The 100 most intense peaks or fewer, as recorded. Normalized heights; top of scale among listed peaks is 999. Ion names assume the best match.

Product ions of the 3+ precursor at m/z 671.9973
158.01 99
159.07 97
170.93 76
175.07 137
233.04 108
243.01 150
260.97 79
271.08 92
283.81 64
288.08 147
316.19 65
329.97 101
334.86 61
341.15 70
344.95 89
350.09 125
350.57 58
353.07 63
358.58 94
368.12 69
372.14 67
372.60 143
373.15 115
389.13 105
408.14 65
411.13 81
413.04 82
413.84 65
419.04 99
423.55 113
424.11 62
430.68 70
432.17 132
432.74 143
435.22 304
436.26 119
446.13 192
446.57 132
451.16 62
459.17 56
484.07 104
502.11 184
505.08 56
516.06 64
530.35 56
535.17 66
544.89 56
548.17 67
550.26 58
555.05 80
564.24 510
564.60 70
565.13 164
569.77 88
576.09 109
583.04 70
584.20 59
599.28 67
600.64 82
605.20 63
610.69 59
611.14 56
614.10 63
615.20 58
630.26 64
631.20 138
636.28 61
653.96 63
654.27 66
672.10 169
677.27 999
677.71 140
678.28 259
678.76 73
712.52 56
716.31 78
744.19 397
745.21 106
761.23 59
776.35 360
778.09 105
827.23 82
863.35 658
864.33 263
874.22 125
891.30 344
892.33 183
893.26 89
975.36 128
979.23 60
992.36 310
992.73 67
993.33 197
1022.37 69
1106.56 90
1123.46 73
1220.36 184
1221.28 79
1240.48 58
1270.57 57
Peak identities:
175.07,y1 +R
288.08,y2 +I
435.22,y3 +F
564.24,y4 +E
677.27,y5 +L
776.35,y6 +V
863.35,y7 +S
432.17,y7^2
992.36,y8 +E
1123.46,y9 +M
1270.57,y10 +F
502.11,b5
630.26,b6 +Q
744.19,b7 +N
891.30,b8 +F
446.13,b8^2
1022.37,b9 +M
576.09,b10^2 +E
158.01,y1-NH3
271.08,y2-NH3
975.36,y8-NH3
484.07,b5-H2O
874.22,b8-NH3
1220.36,b11-H2O
610.69,b11-H2O^2
436.26,y3+i
745.21,b7+i
864.33,y7+i
892.33,b8+i
1221.28,b11-H2O+i
First choice: IPSGM(+15.99)QNFMESVLEFIR (confidence 99%)
Mods: oxidation on M5
Molecular formula: C89H140N22O27S2
Theoretical neutral mass: 2012.9700 Da
Bonds covered: 12 of 16
Protein match: ATP synthase subunit a (atpB, Q112Z1)
Residues: 60-76
Species: Trichodesmium erythraeum
Neutral mass: 2012.970 Da
Stretches of unproven order: I1-M5

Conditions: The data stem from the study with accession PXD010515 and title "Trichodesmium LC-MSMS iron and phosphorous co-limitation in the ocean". The sample is from Trichodesmium erythraeum IMS101. The sample: strain: IMS101. Digestion: trypsin. Spectra were acquired on Orbitrap Fusion. MS2 resolution: low (0.5 m/z tolerance).